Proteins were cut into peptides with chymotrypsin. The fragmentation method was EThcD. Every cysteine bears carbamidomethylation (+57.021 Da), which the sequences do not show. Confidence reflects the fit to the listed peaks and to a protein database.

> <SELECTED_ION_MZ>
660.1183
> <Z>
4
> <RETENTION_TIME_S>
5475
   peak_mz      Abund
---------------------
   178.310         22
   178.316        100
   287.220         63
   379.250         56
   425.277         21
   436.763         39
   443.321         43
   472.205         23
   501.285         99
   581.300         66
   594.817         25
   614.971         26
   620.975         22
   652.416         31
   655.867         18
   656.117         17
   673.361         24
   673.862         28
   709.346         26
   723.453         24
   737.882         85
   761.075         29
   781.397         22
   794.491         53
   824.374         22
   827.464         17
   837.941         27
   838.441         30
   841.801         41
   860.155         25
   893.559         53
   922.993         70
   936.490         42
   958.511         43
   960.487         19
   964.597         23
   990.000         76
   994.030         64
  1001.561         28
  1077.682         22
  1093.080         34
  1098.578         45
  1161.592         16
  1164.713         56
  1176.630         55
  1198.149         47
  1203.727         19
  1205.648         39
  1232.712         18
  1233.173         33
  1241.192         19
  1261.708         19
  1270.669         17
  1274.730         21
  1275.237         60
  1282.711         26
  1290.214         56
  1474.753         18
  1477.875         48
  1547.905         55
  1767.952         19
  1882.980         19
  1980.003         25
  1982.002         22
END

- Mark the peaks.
  827.46 = y16^2, 652.42 = z6, 723.45 = z7 +A, 794.49 = z8 +A, 893.56 = z9 +V, 964.60 = z10 +A, 1077.68 = z11 +I, 1164.71 = z12 +S, 1477.88 = z15 +AIE, 1098.58 = z21^2, 1176.63 = z22^2 +R, 1233.17 = z23^2 +I, 761.08 = b21^3, 287.22 = c2 +RI, 443.32 = c3 +R, 379.25 = c6^2 +RGT, 436.76 = c7^2 +D, 1001.56 = c8 +E, 501.29 = c8^2, 1161.59 = c9 +C, 581.30 = c9^2, 673.36 = c11^2 +AI, 1474.75 = c12 +E, 737.88 = c12^2, 781.40 = c13^2 +S, 837.94 = c14^2 +I, 922.99 = c16^2 +AV, 958.51 = c17^2 +A, 994.03 = c18^2 +A, 1093.08 = c20^2 +TP, 1198.15 = c22^2 +IP, 841.80 = c23^3 +K, 1982.00 = y19-NH3, 1767.95 = z17+H, 1882.98 = z18+H, 655.87 = p-NH3^4, 656.12 = p-NH3^4 isotope, 673.86 = c11^2 isotope, 838.44 = c14^2 isotope

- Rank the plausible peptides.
  RIRRGTDECAIESIAVAATPIPKL - 99%

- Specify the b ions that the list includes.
  b21.

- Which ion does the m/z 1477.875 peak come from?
  The ion observed at m/z 1477.875 is z15. It represents the last 15 residues (AIESIAVAATPIPKL), charge 1+.

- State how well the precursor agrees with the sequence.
  With a calculated m/z of 660.1181, the error comes to +0.3 ppm.